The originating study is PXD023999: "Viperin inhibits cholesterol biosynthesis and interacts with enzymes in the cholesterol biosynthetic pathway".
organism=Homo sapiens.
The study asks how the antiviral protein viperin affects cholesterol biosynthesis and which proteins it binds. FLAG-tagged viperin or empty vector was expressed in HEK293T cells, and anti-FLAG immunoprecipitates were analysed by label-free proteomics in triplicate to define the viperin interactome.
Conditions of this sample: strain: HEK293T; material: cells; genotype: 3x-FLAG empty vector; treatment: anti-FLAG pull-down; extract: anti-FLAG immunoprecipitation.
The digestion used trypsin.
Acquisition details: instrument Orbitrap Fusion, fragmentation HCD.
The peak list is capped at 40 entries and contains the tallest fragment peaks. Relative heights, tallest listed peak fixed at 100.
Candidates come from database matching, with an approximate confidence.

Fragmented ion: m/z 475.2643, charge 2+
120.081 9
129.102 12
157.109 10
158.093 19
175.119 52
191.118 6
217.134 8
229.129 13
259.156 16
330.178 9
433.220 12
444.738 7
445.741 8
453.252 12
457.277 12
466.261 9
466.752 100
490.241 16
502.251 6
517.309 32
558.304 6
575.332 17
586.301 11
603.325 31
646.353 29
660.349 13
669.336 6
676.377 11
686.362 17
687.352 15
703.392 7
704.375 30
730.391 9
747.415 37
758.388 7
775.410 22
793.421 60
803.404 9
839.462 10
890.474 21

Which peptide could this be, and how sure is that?
RFEGLTAR
ID confidence: 99%
Other possibilities: none

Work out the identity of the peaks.
175.119 -> y1 +R, 517.309 -> y5, 259.156 -> y5++, 646.353 -> y6 +E, 793.421 -> y7 +F, 433.220 -> b3 +RFE, 490.241 -> b4 +G, 603.325 -> b5 +L, 704.375 -> b6 +T, 775.410 -> b7 +A, 157.109 -> y1-H2O, 158.093 -> y1-NH3, 229.129 -> y2-NH3, 330.178 -> y3-NH3, 586.301 -> b5-NH3, 686.362 -> b6-H2O, 687.352 -> b6-NH3, 758.388 -> b7-NH3, 575.332 -> a5, 676.377 -> a6, 747.415 -> a7, 466.261 -> parent-H2O++, 466.752 -> parent-NH3++, 120.081 -> Imm-F

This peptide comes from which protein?
Serine/threonine-protein kinase 38 (STK38, Q15208), residues 447 to 454.

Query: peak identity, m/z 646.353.
m/z 646.353 is y6: the last 6 residues (EGLTAR), charge 1+.

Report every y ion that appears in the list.
y1, y5, y6 and y7.

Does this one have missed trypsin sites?
It contains 1, located after R1.